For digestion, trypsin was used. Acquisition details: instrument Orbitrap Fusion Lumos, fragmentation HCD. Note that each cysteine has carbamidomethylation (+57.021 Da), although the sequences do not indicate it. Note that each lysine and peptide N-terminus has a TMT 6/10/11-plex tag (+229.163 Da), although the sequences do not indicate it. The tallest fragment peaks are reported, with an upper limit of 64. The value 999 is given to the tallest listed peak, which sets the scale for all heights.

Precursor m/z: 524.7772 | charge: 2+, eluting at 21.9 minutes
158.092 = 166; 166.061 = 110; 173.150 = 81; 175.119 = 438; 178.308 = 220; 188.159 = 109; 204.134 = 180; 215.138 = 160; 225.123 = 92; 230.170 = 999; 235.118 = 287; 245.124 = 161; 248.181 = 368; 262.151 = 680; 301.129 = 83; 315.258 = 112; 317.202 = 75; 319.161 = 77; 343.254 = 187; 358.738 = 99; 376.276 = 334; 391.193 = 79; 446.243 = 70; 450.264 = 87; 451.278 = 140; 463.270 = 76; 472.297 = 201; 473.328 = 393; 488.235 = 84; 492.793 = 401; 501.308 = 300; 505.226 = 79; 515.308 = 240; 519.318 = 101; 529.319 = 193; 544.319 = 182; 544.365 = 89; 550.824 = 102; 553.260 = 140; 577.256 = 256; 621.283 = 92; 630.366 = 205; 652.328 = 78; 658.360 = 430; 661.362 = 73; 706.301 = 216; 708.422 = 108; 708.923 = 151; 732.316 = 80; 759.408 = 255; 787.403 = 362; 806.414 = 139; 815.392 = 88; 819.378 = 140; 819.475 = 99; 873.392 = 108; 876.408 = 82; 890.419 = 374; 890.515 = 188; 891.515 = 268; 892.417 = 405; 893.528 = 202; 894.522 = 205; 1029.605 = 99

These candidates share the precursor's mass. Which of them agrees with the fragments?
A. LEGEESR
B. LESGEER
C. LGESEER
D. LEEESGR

Candidate A, LEGEESR. Ion types: b and y; matched: 10 for A, 5 for B, 4 for C and 5 for D.

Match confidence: secure, 99%
Ions assigned: 158.092 [y_1-NH3], 175.119 [y_1], 230.170 [intact tag], 245.124 [y_2-NH3], 262.151 [y_2], 315.258 [a_1], 343.254 [b_1], 391.193 [y_3], 472.297 [b_2], 529.319 [b_3], 577.256 [y_5], 630.366 [a_4], 658.360 [b_4], 706.301 [y_6], 759.408 [a_5], 787.403 [b_5]